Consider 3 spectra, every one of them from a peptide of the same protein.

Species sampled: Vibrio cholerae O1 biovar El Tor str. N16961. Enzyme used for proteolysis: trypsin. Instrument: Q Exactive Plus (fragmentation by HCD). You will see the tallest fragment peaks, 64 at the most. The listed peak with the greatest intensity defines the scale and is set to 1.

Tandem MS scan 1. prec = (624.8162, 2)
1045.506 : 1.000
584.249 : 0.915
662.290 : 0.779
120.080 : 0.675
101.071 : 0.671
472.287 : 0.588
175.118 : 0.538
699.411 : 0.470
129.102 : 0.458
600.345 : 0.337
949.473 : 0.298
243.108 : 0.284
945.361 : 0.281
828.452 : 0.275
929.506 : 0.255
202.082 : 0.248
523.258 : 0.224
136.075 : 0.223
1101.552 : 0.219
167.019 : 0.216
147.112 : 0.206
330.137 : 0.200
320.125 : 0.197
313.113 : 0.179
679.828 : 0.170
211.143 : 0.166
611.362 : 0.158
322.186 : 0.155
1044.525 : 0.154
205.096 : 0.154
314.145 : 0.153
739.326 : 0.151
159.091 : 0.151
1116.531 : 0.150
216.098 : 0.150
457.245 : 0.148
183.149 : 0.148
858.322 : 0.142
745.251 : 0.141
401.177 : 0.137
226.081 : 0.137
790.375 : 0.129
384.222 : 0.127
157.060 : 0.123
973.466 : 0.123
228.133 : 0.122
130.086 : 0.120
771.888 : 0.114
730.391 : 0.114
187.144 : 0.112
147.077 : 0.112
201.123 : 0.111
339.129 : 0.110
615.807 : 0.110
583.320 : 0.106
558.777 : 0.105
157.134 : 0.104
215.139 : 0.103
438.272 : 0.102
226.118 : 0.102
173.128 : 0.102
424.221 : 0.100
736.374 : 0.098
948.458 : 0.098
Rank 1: FGDTEVQPLSR (firm)
Identified fragments: imm(Q) (101.071); imm(F) (120.080); y1+ (175.118); b2+ (205.096); b3+ (320.125); internal-VQPL (438.272); y4+ (472.287); y5-NH3+ (583.320); y5+ (600.345); p-H2O++ (615.807); y6+ (699.411); y7+ (828.452); y8+ (929.506); y9+ (1044.525); y10+ (1101.552)

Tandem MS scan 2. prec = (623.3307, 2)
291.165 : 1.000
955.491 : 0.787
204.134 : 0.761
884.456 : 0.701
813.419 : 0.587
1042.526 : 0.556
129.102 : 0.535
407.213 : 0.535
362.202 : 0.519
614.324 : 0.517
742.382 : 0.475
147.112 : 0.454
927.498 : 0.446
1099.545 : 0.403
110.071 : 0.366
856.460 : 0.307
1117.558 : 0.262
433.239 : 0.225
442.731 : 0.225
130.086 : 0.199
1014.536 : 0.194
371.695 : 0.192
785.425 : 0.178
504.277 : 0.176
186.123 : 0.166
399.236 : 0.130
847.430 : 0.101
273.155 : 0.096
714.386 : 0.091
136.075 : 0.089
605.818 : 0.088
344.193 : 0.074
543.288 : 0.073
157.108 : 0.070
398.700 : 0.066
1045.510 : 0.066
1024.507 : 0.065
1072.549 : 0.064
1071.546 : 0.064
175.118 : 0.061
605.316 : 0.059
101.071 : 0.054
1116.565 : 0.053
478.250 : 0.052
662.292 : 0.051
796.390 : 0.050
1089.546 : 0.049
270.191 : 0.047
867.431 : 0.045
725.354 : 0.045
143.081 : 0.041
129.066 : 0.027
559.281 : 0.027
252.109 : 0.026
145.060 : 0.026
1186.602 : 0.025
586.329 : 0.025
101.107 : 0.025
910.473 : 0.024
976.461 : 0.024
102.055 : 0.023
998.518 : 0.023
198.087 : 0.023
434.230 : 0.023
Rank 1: RLESGAQAAASGK (firm)
Identified fragments: imm(Q) (101.071); imm(K) (101.107); imm(E) (102.055); internal-GA (129.066); y1-H2O+ (129.102); y1-NH3+ (130.086); internal-AA (143.081); internal-SG (145.060); y1+ (147.112); y2-H2O+ (186.123); y2+ (204.134); b2+ (270.191); y3-H2O+ (273.155); y3+ (291.165); y4-H2O+ (344.193); y4+ (362.202); b7++ (371.695); b8-NH3++ (398.700); b3+ (399.236); b8++ (407.213); y5+ (433.239); b9++ (442.731); b10++ (478.250); y6+ (504.277); b5+ (543.288); a6+ (586.329); b6+ (614.324); a7+ (714.386); b7-NH3+ (725.354); b7+ (742.382); a8+ (785.425); b8-NH3+ (796.390); b8+ (813.419); y10+ (847.430); a9+ (856.460); b9-NH3+ (867.431); b9+ (884.456); a10+ (927.498); b10+ (955.491); y11+ (976.461); a11+ (1014.536); b11-H2O+ (1024.507); b11+ (1042.526); y12-H2O+ (1071.546); y12-H2O+ isotope (1072.549); y12+ (1089.546); b12+ (1099.545)

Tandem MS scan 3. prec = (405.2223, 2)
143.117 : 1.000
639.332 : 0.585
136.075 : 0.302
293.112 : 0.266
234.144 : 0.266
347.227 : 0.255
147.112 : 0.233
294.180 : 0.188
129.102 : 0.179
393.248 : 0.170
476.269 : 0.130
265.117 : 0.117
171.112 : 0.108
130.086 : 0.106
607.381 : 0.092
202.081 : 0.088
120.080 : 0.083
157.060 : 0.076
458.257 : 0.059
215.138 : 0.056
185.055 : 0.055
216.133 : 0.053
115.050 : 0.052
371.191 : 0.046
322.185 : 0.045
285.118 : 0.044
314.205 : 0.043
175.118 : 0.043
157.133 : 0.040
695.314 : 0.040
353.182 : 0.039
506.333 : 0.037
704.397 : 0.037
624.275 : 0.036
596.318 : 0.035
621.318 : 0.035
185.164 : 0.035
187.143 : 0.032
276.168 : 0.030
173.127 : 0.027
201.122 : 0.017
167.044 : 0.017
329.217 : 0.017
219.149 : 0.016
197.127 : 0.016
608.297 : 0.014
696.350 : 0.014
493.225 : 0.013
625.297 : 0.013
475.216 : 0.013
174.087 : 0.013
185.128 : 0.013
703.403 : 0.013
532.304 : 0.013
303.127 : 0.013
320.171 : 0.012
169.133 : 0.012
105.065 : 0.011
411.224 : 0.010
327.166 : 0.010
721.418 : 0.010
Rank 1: GIYELSK (firm)
Identified fragments: y1-H2O+ (129.102); y1-NH3+ (130.086); imm(Y) (136.075); a2+ (143.117); y1+ (147.112); b2+ (171.112); internal-LS-CO (173.127); internal-LS (201.122); y2-H2O+ (216.133); y2+ (234.144); internal-YE-CO (265.117); internal-YE (293.112); y5++ (320.171); y3-H2O+ (329.217); y3+ (347.227); y4-H2O+ (458.257); y4+ (476.269); internal-YELS (493.225); y5-H2O+ (621.318); y5+ (639.332)

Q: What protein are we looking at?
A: Acetyltransferase component of pyruvate dehydrogenase complex (VC_2413, Q9KPF5).

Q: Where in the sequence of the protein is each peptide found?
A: RLESGAQAAASGK (371-383), FGDTEVQPLSR (402-412), GIYELSK (523-529).

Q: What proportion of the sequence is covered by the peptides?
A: Sequence coverage is 5% (31 of 635 residues).